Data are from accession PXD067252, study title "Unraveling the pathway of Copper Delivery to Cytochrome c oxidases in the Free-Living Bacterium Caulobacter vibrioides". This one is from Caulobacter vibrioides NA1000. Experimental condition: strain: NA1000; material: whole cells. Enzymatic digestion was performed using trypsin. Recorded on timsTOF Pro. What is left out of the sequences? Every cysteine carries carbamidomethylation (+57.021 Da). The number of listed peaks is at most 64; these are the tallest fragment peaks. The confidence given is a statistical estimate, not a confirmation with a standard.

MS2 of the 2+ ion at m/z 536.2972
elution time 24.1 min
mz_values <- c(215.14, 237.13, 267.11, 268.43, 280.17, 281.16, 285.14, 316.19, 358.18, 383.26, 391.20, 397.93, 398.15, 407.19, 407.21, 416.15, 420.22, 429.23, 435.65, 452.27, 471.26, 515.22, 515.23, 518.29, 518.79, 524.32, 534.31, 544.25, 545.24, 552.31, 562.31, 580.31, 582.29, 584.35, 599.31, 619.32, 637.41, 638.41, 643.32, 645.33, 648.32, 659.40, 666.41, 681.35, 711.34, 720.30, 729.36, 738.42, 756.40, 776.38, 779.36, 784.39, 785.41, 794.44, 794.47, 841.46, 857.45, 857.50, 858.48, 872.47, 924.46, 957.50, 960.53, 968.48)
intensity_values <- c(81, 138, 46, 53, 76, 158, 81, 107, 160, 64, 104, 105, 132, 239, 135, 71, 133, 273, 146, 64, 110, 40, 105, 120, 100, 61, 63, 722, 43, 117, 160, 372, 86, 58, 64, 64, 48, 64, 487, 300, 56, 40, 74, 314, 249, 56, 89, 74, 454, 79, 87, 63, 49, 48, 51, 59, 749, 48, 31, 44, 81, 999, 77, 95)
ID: TITPEQRAR
Assignment confidence: moderate, 70%
Competing matches: something unlisted (very low, 30%)
Measured neutral mass: 1070.580 Da
Marked peaks:
* 756.40 = y6
* 857.45 = y7
* 429.23 = y7++
* 215.14 = b2
* 316.19 = b3
* 420.22 = y7-H2O++